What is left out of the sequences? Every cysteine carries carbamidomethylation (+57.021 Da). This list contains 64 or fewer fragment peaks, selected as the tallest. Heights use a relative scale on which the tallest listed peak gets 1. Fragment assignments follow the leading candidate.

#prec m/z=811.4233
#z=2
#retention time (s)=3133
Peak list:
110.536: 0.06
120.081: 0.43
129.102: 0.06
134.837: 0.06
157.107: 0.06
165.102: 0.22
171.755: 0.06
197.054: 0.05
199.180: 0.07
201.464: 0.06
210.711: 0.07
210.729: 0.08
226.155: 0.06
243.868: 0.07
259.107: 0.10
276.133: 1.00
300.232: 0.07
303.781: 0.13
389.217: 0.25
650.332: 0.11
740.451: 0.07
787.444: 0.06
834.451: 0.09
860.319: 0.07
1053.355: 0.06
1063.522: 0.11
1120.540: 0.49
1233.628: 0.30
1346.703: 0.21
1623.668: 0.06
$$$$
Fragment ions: y6 at 650.33, y8 +AI at 834.45, y10 +ND at 1063.52, y11 +G at 1120.54, y12 +I at 1233.63, y13 +I at 1346.70, b2 +FQ at 276.13, b3 +I at 389.22, y1-H2O at 129.10, b2-NH3 at 259.11, imm F at 120.08
Possible peptides:
#1 FQIIGNDAITDSTVK [45%]
#2 FQILGNDAITDSTVK [45%]
Mass alone cannot separate the I and L versions.
Neutral mass: 1620.832 Da

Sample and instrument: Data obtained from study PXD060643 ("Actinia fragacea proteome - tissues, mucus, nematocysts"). Sampled organism(s): Actinia fragacea. Digestion protease: trypsin. Recorded with HCD fragmentation (instrument: Q Exactive HF).